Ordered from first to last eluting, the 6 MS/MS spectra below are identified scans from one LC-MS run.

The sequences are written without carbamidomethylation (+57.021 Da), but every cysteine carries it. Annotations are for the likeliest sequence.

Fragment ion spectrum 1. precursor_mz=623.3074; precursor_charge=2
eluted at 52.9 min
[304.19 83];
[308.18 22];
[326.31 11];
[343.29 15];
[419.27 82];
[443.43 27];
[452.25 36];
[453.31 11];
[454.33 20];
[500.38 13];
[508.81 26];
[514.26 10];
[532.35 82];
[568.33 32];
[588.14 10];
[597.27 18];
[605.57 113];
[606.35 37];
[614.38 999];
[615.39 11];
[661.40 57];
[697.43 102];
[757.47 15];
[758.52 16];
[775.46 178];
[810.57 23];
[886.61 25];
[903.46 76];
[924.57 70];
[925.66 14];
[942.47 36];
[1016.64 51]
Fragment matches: 304.19: y2, 419.27: y3, 532.35: y4, 661.40: y5, 775.46: y6, 903.46: y7, 452.25: y7²⁺, 1016.64: y8, 508.81: y8²⁺, 343.29: b3, 942.47: b8, 757.47: y6-H2O, 886.61: y7-NH3, 454.33: b4-NH3, 568.33: b5-NH3, 697.43: b6-NH3, 810.57: b7-NH3, 924.57: b8-H2O, 614.38: prec-H2O²⁺, 925.66: b8-H2O isotope
Call: QTIQNELDER
ID confidence: confident
Close rivals: none found

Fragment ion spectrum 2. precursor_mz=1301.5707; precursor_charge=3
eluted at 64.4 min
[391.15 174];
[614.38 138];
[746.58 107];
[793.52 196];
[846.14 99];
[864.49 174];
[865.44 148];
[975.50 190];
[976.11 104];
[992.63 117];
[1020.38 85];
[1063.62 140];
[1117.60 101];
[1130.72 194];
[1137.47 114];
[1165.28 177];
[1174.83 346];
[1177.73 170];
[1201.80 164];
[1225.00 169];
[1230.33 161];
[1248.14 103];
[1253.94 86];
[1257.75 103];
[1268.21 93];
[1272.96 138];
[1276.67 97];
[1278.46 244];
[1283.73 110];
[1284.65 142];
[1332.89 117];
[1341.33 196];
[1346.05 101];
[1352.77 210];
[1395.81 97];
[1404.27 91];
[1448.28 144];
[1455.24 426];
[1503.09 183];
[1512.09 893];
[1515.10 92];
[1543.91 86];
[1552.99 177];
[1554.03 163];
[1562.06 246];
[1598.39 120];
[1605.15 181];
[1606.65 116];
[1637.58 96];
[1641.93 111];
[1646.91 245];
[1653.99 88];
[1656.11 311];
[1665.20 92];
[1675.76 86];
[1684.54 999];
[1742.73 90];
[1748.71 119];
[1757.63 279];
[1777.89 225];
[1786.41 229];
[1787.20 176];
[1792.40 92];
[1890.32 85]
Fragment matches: 391.15: y3, 793.52: y7, 864.49: y8, 992.63: y9, 1063.62: y10, 1177.73: y11, 1653.99: y16, 1130.72: y21²⁺, 1404.27: y27²⁺, 1512.09: y29²⁺, 1605.15: y31²⁺, 1757.63: y34²⁺, 1253.94: y37³⁺, 1272.96: y38³⁺, 1276.67: b26²⁺, 1606.65: b33²⁺, 975.50: y9-NH3, 1225.00: y23²⁺ or y36³⁺
Call: SGSTGFGTSVNTSSNATSKDESFTSNSSNAQATDSVSER
ID confidence: probable
Close rivals: none found

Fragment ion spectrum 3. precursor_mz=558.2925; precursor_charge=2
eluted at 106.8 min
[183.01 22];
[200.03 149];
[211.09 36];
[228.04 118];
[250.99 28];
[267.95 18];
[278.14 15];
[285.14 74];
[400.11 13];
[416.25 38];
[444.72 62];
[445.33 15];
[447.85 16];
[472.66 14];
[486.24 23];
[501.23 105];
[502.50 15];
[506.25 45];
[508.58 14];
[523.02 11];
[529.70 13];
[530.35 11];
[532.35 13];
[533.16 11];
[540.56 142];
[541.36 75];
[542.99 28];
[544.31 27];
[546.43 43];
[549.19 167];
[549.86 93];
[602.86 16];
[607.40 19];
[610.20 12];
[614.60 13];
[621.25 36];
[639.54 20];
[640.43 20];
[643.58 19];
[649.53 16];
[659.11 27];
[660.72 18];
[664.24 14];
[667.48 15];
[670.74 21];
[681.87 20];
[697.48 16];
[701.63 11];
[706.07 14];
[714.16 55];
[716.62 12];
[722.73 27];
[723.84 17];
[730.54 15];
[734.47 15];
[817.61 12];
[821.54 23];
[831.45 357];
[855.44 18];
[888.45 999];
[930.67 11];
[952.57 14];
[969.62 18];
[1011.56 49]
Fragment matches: 506.25: y4, 621.25: y5, 831.45: y7, 416.25: y7²⁺, 888.45: y8, 444.72: y8²⁺, 501.23: y9²⁺, 228.04: b2, 285.14: b3, 211.09: b2-NH3, 200.03: a2, 549.19: prec-H2O²⁺
Call: NLGPLDDIMK
ID confidence: confident
Close rivals: none found

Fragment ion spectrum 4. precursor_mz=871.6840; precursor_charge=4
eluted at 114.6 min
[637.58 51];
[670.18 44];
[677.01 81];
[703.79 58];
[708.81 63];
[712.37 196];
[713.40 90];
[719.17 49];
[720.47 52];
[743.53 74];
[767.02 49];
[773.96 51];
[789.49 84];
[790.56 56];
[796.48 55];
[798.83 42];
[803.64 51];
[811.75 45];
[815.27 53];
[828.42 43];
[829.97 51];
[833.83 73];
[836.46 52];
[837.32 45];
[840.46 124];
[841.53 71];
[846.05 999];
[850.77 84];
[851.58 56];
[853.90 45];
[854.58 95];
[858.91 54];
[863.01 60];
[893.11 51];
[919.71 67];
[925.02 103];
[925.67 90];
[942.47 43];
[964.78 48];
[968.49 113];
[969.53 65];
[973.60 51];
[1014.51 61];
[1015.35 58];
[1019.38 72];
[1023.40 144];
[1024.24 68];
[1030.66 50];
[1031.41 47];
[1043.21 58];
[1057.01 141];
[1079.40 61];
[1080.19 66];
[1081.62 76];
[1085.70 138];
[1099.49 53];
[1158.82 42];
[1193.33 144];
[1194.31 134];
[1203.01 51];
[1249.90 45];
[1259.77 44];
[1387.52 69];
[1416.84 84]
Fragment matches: 712.37: y6, 840.46: y7, 968.49: y8, 1081.62: y9, 973.60: b18²⁺, 1023.40: b19²⁺, 925.02: b26³⁺, 1193.33: b23-H2O²⁺, 713.40: y6 isotope, 841.53: y7 isotope, 969.53: y8 isotope
Call: ETLETLIAHHEDANAQATVLSASIQQPYGYGR
ID confidence: probable
Close rivals: none found

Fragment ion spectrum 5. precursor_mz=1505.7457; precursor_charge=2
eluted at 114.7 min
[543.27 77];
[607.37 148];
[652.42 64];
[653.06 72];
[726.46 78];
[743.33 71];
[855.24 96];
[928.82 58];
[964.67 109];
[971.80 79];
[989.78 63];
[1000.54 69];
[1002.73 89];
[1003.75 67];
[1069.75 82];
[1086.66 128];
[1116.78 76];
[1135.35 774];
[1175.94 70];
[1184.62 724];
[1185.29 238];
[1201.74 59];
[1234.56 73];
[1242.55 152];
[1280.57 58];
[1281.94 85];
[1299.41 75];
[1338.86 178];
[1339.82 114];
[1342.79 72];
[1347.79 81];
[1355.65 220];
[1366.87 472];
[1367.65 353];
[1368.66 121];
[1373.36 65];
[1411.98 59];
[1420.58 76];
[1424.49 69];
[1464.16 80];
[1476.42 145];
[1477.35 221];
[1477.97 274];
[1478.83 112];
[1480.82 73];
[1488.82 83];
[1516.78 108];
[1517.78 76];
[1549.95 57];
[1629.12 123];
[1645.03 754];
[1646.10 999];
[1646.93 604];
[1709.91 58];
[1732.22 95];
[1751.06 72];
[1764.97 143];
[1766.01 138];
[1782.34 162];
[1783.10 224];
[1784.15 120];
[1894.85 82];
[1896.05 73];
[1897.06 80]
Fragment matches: 964.67: y7, 1280.57: y10, 1645.03: y14, 1894.85: y16, 1355.65: y23²⁺, 743.33: b7, 1116.78: b10, 1366.87: b12, 1464.16: b13, 543.27: y4-NH3, 1764.97: y15-NH3, 726.46: b7-NH3, 1516.78: b14-H2O, 1201.74: a11, 1338.86: a12, 1766.01: y15-NH3 isotope, 1896.05: y16 isotope
Call: TAENLDVPIYLHPAPVNSDIYQSYYK
ID confidence: probable
Close rivals: none found

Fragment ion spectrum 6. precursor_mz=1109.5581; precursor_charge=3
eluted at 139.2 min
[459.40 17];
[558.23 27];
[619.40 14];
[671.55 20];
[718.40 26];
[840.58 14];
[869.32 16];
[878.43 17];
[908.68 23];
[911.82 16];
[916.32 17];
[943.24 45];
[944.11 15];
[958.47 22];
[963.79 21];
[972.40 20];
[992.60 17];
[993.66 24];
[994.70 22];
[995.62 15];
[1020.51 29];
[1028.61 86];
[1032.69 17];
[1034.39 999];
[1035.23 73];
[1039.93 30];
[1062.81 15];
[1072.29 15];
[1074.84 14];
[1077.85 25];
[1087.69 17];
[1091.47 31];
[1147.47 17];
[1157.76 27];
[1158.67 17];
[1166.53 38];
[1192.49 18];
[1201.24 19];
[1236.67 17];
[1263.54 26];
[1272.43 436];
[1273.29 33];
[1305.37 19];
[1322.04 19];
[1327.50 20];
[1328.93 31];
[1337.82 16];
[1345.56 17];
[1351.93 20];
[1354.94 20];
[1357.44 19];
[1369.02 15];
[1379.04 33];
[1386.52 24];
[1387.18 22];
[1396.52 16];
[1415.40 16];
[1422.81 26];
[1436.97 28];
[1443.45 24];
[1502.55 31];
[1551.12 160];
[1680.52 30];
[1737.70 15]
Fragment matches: 718.40: y7, 1272.43: y22²⁺, 1328.93: y23²⁺, 1379.04: y24²⁺, 1436.97: y25²⁺, 958.47: y25³⁺, 1502.55: y26²⁺, 1551.12: y27²⁺, 1034.39: y27³⁺
Call: LIPMDTIPDNLNSFNKNEIYYIVCAGGVR
ID confidence: confident
Close rivals: none found

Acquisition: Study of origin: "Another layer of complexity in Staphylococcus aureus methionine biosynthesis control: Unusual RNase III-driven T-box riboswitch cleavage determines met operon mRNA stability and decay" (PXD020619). The sample comes from Staphylococcus aureus subsp. aureus str. Newman. Digestion enzyme: trypsin. Which fragmentation method? CID. Low-resolution MS/MS; allow 0.5 m/z on fragment masses.